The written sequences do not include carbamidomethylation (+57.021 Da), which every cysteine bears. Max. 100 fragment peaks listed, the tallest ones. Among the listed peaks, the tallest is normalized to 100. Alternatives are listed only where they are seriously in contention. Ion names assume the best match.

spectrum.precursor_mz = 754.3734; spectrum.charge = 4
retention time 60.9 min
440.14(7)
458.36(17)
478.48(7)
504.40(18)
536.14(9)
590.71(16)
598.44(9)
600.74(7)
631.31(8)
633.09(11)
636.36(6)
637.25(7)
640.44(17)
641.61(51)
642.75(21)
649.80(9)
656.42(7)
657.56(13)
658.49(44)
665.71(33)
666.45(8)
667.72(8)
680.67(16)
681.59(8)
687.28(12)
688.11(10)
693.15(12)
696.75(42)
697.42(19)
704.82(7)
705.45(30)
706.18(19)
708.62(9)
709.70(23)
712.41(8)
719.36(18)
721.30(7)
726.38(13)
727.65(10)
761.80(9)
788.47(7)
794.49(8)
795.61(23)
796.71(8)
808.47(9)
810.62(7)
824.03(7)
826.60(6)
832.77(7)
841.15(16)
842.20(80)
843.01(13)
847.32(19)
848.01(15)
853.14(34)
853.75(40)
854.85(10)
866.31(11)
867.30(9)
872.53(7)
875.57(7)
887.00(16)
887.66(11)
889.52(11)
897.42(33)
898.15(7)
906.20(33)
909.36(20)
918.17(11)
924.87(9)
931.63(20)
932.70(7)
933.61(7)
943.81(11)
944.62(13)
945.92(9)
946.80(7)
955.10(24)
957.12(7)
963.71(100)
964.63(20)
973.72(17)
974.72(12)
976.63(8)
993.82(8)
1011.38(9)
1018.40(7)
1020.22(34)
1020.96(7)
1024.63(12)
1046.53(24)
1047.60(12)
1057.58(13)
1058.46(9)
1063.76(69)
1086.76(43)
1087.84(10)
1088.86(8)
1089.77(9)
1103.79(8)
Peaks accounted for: 504.40 = y4, 641.61 = y5, 795.61 = y7, 1024.63 = y9, 705.45 = y13++, 842.20 = y15++, 906.20 = y16++, 963.71 = y17++, 1020.22 = y18++, 1063.76 = y19++, 458.36 = b4, 726.38 = b7, 889.52 = b8, 976.63 = b9, 1089.77 = b10, 918.17 = b16++, 872.53 = b8-NH3, 642.75 = y5 isotope, 796.71 = y7 isotope
Ranked matches:
#1 DKLTPNGYSLDQCIQTGVDNPGHPFIK [99%]
Chemical formula: C132H204N36O43S
Calculated monoisotopic mass: 3013.4604 Da
Precursor error: +1.4 ppm
Explained intensity: 34%
Bond coverage: 13 of 26
Source protein: Creatine kinase S-type, mitochondrial (CKMT2, P11009)
Protein's organism: Gallus gallus
Stretches of unproven order: D1-T4, P5-G7, C13-I14, Q15-T16, G17-V18, D19-N20, P21-G22, P24-K27

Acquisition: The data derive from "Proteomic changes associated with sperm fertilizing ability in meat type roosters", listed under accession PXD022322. Sample source (organism): Gallus gallus. The sample: material: spermatozoa. Digestion of the proteins employed trypsin. Instrument used: LTQ Orbitrap Velos. Fragment tolerance: 0.5 m/z.